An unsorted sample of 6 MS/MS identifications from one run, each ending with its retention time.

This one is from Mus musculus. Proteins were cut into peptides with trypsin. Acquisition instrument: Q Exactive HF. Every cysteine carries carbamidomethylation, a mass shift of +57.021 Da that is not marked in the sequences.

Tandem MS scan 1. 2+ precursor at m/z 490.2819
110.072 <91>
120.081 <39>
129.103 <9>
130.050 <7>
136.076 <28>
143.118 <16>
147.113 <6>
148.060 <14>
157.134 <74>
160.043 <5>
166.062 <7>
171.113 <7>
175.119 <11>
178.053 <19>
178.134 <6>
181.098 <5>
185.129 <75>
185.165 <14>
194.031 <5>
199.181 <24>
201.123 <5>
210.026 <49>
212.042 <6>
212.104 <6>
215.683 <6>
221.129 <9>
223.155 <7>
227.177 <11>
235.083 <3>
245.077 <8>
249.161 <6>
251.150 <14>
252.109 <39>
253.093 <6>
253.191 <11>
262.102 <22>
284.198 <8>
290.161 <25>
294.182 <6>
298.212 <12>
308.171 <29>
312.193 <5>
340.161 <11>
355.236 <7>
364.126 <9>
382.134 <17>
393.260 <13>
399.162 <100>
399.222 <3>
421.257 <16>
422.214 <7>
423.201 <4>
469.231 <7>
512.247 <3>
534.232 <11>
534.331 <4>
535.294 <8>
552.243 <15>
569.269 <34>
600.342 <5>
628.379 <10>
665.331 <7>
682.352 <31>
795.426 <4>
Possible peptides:
  LAILGIHNE (confidence 99%)
Assigned peaks: 110.072: imm. H, 130.050: y1-H2O, 143.118: internal LG-CO, 148.060: y1, 157.134: a2, 171.113: internal LG, 185.129: b2, 199.181: internal IL-CO, 223.155: internal IH-CO, 227.177: internal IL, 245.077: y2-NH3, 251.150: internal IH, 252.109: internal HN, 262.102: y2, 284.198: internal ILG, 298.212: b3, 308.171: internal GIH, 355.236: internal AILG, 382.134: y3-NH3, 399.162: y3, 421.257: internal LGIH, 422.214: internal GIHN, 512.247: y4, 552.243: y5-NH3, 569.269: y5, 665.331: y6-NH3, 682.352: y6
tR = 44.4 min

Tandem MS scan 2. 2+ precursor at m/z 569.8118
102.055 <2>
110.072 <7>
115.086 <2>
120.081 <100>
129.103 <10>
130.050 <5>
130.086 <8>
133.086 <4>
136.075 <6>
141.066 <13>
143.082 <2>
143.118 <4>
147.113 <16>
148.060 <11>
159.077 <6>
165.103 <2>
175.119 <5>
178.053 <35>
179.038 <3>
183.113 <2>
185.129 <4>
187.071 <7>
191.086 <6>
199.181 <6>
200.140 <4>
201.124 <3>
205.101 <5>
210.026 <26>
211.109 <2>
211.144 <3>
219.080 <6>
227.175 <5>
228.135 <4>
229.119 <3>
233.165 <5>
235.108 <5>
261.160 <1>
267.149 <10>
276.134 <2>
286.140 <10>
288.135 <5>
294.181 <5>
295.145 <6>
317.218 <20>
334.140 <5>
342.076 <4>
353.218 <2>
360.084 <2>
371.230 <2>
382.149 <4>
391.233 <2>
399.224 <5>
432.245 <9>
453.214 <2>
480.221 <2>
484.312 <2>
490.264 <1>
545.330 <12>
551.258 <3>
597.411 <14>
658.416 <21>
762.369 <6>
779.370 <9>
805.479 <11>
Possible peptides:
  ADFFLLDGIK (confidence 99%)
Assigned peaks: 120.081: imm. F, 129.103: y1-H2O, 130.086: y1-NH3, 147.113: y1, 159.077: a2, 187.071: b2, 199.181: internal LL-CO, 201.124: internal LD-CO, 227.175: internal LL, 229.119: internal LD, 233.165: internal FL-CO, 261.160: internal FL, 267.149: internal FF-CO, 286.140: internal LDG, 295.145: internal FF, 317.218: y3, 334.140: b3, 399.224: internal LLDG, 432.245: y4, 545.330: y5, 658.416: y6, 805.479: y7
tR = 68.2 min

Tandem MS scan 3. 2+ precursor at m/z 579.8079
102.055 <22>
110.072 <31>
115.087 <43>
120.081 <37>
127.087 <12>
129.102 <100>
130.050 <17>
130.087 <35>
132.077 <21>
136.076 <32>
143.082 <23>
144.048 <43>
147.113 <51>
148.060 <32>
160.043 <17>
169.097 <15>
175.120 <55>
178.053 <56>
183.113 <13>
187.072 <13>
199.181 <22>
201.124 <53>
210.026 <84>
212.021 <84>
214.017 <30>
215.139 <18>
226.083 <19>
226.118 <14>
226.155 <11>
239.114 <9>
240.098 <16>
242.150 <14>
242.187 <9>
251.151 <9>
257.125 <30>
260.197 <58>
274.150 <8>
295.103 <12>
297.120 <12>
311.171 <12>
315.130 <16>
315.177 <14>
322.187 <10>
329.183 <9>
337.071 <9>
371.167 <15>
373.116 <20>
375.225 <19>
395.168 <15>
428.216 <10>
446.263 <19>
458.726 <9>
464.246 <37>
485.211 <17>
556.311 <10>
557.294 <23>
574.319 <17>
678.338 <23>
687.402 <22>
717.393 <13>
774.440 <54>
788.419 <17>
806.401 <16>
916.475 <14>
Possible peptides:
  AANQSLQADLK (confidence 99%)
Assigned peaks: 115.087: a2, 129.102: y1-H2O, 130.087: y1-NH3, 143.082: b2, 147.113: y1, 239.114: b3-H2O, 240.098: b3-NH3, 242.187: y2-H2O, 257.125: b3, 260.197: y2, 311.171: internal QSL-H2O, 315.130: internal QAD, 329.183: internal QSL, 375.225: y3, 428.216: internal LQAD, 446.263: y4, 556.311: y5-H2O, 557.294: y5-NH3, 574.319: y5, 687.402: y6, 774.440: y7
tR = 24.0 min

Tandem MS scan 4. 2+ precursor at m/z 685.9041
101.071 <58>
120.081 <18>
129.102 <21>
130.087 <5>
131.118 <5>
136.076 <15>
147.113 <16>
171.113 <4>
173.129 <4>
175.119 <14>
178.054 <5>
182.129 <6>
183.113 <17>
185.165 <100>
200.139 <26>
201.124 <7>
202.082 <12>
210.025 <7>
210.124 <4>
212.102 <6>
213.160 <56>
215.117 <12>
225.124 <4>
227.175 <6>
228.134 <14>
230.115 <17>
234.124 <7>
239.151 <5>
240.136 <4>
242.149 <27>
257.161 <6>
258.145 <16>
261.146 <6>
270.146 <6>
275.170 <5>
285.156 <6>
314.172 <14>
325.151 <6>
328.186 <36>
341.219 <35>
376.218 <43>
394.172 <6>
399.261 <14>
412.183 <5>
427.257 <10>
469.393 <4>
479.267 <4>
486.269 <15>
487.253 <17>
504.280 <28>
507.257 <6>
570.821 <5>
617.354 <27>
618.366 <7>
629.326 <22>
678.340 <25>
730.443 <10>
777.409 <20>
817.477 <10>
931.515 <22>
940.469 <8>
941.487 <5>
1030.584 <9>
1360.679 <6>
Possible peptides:
  VLQVNSLIQTQK (confidence 99%)
Assigned peaks: 101.071: imm. Q, 129.102: y1-H2O, 130.087: y1-NH3, 147.113: y1, 173.129: internal SL-CO, 183.113: internal SL-H2O, 185.165: a2, 200.139: internal QV-CO, 201.124: internal SL, 202.082: internal NS, 212.102: internal QT-H2O, 213.160: b2, 227.175: internal LI, 228.134: internal QV, 230.115: internal QT, 242.149: internal LQ, 257.161: y2-H2O, 258.145: y2-NH3, 275.170: y2, 341.219: b3, 376.218: y3, 486.269: y4-H2O, 487.253: y4-NH3, 504.280: y4, 570.821: y10-H2O^2+, 617.354: y5, 730.443: y6, 817.477: y7, 931.515: y8, 1030.584: y9
tR = 43.5 min

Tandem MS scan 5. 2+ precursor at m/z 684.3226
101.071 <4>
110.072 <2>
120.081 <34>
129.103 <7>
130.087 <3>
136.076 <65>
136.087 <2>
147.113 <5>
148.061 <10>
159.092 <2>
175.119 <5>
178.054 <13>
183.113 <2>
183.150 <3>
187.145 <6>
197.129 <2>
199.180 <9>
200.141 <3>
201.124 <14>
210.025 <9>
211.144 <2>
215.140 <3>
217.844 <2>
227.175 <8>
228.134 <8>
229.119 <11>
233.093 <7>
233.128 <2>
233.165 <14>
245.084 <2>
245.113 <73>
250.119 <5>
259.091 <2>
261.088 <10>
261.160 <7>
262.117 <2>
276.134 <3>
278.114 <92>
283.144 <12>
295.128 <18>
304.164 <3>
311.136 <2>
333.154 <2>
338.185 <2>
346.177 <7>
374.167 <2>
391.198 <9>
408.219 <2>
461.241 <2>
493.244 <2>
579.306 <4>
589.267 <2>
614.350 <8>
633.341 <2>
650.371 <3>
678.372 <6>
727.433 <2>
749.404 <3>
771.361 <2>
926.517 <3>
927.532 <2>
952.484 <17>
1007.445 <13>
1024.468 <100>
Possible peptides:
  RFFQVACDVPE (confidence 98%)
Assigned peaks: 101.071: imm. Q, 120.081: imm. F, 148.061: y1, 245.113: y2, 579.306: b4, 678.372: b5, 749.404: b6, 1007.445: b8-NH3, 1024.468: b8
tR = 46.4 min

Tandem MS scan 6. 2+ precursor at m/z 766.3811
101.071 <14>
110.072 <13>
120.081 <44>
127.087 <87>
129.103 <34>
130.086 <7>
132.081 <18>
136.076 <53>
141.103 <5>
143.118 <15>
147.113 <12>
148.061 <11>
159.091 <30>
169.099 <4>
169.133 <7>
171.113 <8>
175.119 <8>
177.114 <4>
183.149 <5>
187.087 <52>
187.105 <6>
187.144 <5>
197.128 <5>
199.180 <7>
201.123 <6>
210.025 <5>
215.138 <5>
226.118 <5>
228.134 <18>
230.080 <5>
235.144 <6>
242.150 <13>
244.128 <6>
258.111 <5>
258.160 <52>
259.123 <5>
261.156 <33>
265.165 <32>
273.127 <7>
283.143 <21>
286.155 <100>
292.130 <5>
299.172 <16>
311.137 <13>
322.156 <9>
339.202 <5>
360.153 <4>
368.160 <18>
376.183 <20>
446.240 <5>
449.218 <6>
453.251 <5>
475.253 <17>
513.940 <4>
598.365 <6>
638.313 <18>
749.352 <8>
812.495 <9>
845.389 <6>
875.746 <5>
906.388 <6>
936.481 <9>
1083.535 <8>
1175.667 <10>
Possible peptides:
  VWYFGLQYVDNK (confidence 99%)
Assigned peaks: 101.071: imm. Q, 120.081: imm. F, 129.103: y1-H2O, 130.086: y1-NH3, 136.076: imm. Y, 143.118: internal GL-CO, 147.113: y1, 159.091: imm. W, 171.113: internal GL, 230.080: internal DN, 242.150: internal LQ, 244.128: y2-NH3, 258.160: a2, 261.156: y2, 283.143: internal YF-CO, 286.155: b2, 292.130: internal QY, 299.172: internal GLQ, 311.137: internal YF, 368.160: internal YFG, 376.183: y3, 446.240: internal FGLQ, 449.218: b3, 475.253: y4, 638.313: y5, 749.352: y6-NH3, 936.481: y8
tR = 64.0 min